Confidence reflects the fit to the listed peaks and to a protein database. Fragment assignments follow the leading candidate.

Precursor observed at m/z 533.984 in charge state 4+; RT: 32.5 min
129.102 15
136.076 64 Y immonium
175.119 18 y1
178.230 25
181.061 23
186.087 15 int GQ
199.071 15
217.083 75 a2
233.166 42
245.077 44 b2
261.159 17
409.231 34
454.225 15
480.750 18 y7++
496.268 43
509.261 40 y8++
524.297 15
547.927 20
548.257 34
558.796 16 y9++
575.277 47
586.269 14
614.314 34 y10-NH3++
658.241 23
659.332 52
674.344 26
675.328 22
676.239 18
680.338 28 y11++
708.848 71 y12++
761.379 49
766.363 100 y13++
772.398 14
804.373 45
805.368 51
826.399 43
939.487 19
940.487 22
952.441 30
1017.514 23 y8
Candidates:
1. DEDGGQDGDQVGHEDLYKR: 90%
Modifications: none
Monoisotopic mass: 2131.9043 Da
From protein: Proenkephalin-B (Pdyn, O35417)
Location: 183-201
Species: Mus musculus
Order not fixed by the main ion series: D1-E2, D3-Q6, D9-Q10, H13-K18

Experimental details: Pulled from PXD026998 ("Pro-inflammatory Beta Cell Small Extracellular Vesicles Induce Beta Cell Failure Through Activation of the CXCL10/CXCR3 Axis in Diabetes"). Sample from Mus musculus. Sample conditions: strain: MIN6; material: small extracellular vesicles from beta cells. Protein cleavage by trypsin. Instrument used: Orbitrap Fusion Lumos. Fragmentation used: HCD.